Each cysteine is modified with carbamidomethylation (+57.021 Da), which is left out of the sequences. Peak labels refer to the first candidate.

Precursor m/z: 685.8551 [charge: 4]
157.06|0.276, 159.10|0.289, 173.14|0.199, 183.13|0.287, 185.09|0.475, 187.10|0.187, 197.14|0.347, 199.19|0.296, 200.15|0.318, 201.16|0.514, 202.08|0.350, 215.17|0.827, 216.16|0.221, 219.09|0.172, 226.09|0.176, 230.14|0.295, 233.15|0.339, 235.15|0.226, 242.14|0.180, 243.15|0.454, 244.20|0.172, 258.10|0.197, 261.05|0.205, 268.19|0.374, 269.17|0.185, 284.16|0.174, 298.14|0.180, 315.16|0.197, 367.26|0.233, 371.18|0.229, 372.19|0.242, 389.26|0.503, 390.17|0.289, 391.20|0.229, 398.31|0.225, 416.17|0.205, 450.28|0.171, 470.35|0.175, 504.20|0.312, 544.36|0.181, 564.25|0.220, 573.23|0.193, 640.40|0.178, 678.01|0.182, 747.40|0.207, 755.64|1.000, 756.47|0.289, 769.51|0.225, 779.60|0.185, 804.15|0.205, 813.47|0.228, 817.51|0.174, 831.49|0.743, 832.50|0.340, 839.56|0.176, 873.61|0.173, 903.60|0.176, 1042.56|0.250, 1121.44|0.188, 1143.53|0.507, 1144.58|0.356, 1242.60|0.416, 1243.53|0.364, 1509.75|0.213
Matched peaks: no assignments
Suggested sequence: no confident match
Measured neutral mass: 2739.391 Da

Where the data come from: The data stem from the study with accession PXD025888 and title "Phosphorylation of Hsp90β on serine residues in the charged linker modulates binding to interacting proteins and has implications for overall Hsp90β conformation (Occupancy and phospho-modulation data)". In terms of species, the sample is from Homo sapiens. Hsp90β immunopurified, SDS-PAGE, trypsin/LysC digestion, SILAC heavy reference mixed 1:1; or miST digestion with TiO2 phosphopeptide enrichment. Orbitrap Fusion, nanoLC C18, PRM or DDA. For these measurements the instrument was Orbitrap Fusion. Expect fragment mass errors of up to 0.5 m/z.